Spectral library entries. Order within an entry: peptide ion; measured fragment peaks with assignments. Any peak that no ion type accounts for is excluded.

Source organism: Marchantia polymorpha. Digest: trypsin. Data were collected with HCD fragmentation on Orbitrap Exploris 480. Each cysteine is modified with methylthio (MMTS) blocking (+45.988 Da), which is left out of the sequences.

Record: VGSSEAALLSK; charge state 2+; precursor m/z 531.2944
129.102; 486 <a2>
130.086; 127 <y1-NH3>
147.113; 270 <y1>
157.097; 766 <b2>
173.128; 198 <int. LS-CO>
189.087; 578 <int. SE-CO>
201.123; 120 <int. LS>
216.134; 146 <a3>
217.081; 388 <int. SE>
226.118; 106 <b3-H2O>
234.144; 635 <y2>
244.129; 163 <b3>
256.165; 137 <int. AAL>
347.228; 500 <y3>
460.312; 273 <y4>
472.755; 163 <y10-H2O++>
602.386; 659 <y6>
731.429; 380 <y7>
818.460; 352 <y8>
905.492; 381 <y9>
944.503; 178 <y10-H2O>
962.513; 1000 <y10>
Probability correct: 99%

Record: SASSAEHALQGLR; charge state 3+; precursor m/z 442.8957
131.081; 1000 <a2>
147.076; 50 <int. SS-CO>
157.061; 54 <int. SS-H2O>
158.092; 34 <y1-NH3>
159.076; 351 <b2>
175.071; 55 <int. SS>
175.119; 107 <y1>
201.087; 48 <int. AE>
209.103; 56 <int. HA>
228.098; 122 <b3-H2O>
246.108; 43 <b3>
249.098; 36 <int. EH-H2O>
267.109; 44 <int. EH>
320.135; 26 <int. AEH-H2O>
338.145; 49 <int. AEH>
345.224; 102 <y3>
397.735; 279 <y7++>
453.250; 30 <y8-H2O++>
462.257; 47 <y8++>
473.282; 147 <y4>
497.774; 62 <y9++>
532.288; 29 <y10-H2O++>
541.290; 106 <y10++>
575.802; 47 <y11-H2O++>
584.806; 172 <y11++>
586.366; 269 <y5>
611.321; 27 <y12-H2O++>
620.327; 26 <y12++>
657.403; 505 <y6>
794.462; 296 <y7>
923.505; 77 <y8>
994.545; 47 <y9>
Probability correct: 99%

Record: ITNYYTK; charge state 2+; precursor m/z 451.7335
129.102; 231 <y1-H2O>
130.086; 140 <y1-NH3>
136.075; 323 <Y immonium>
147.112; 305 <y1>
187.144; 534 <a2>
198.087; 48 <int. TN-H2O>
215.139; 205 <b2>
216.097; 509 <int. TN>
230.149; 125 <y2-H2O>
248.160; 522 <y2>
250.118; 270 <int. NY-CO>
265.117; 92 <int. YT>
278.113; 226 <int. NY>
299.138; 71 <int. YY-CO>
327.133; 67 <int. YY>
361.150; 55 <int. TNY-H2O>
379.160; 485 <int. TNY>
393.212; 57 <y3-H2O>
411.223; 504 <y3>
428.181; 59 <int. YYT>
441.176; 163 <int. NYY>
542.223; 105 <int. TNYY>
574.286; 284 <y4>
671.302; 121 <y5-NH3>
688.329; 447 <y5>
771.364; 119 <y6-H2O>
789.376; 1000 <y6>
Probability correct: 99%

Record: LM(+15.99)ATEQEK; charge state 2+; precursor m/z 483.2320
129.102; 213 <y1-H2O>
130.086; 108 <y1-NH3>
147.113; 181 <y1>
197.128; 187 <b2-CH4SO>
258.144; 163 <y2-H2O>
261.127; 165 <b2>
359.156; 123 <int. TEQ>
387.187; 130 <y3-NH3>
394.693; 203 <y7-CH4SO++>
426.691; 145 <y7++>
451.235; 153 <prec-CH4SO++>
533.253; 138 <y4>
634.301; 361 <y5>
705.338; 1000 <y6>
788.380; 257 <y7-CH4SO>
852.375; 256 <y7>
Probability correct: 99%

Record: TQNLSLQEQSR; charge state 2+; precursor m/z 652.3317
175.119; 103 <y1>
200.139; 74 <int. NL-CO>
202.118; 50 <a2>
212.102; 69 <b2-H2O>
213.087; 37 <b2-NH3>
228.134; 47 <int. NL>
230.113; 672 <b2>
242.150; 38 <int. LQ>
243.108; 52 <int. QN>
262.151; 72 <y2>
327.128; 69 <b3-NH3>
344.156; 289 <b3>
390.209; 102 <y3>
429.245; 39 <a4>
457.240; 52 <b4>
519.251; 155 <y4>
592.804; 53 <y10-H2O++>
630.284; 42 <y5-NH3>
647.309; 267 <y5>
760.393; 350 <y6>
830.402; 64 <y7-NH3>
847.425; 1000 <y7>
960.509; 348 <y8>
1057.527; 143 <y9-NH3>
1074.552; 940 <y9>
1185.583; 54 <y10-NH3>
Probability correct: 99%